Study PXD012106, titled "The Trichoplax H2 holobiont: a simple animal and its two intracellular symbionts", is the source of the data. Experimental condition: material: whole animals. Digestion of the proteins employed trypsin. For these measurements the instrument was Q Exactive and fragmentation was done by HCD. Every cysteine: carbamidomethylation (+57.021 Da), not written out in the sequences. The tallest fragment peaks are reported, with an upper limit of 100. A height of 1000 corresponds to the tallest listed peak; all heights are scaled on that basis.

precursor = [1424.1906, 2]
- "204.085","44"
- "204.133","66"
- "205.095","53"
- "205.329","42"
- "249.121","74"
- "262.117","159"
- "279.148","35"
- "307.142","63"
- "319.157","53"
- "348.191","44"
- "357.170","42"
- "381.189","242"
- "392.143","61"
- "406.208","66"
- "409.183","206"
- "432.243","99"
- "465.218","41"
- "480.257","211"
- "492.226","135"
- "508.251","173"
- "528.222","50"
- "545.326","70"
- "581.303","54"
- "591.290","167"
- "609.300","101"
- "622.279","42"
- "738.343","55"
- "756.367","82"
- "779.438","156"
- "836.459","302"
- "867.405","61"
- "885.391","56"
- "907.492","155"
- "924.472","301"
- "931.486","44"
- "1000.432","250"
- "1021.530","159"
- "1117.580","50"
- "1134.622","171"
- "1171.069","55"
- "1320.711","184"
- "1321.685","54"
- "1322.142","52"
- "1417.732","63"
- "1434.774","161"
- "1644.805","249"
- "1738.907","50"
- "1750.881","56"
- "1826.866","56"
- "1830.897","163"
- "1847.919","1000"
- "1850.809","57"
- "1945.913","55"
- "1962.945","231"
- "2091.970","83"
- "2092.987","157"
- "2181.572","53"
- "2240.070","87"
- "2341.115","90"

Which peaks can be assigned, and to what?
204.13 -> y2, 205.10 -> b2, 249.12 -> int. TF, 262.12 -> b3, 319.16 -> y3, 348.19 -> int. FVT, 381.19 -> a4, 392.14 -> int. FED, 409.18 -> b4, 432.24 -> y4, 480.26 -> a5, 508.25 -> b5, 528.22 -> int. PGCVN, 545.33 -> y5, 581.30 -> a6, 591.29 -> b6-H2O, 609.30 -> b6, 738.34 -> b7-H2O, 756.37 -> b7, 779.44 -> y7, 836.46 -> y8, 867.41 -> b8-H2O, 907.49 -> y9, 924.47 -> y18 2+, 1000.43 -> b9, 1021.53 -> y10, 1117.58 -> y11-NH3, 1134.62 -> y11, 1320.71 -> y13, 1322.14 -> y25 2+, 1417.73 -> y14-NH3, 1434.77 -> y14, 1750.88 -> y17, 1830.90 -> y18-NH3, 1847.92 -> y18, 1945.91 -> y19-NH3, 1962.95 -> y19, 2091.97 -> y20, 2092.99 -> y20 isotope

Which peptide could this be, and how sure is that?
GFGFVTFEDPGCVNSVLNAGPHLLDGK (prob. 99%)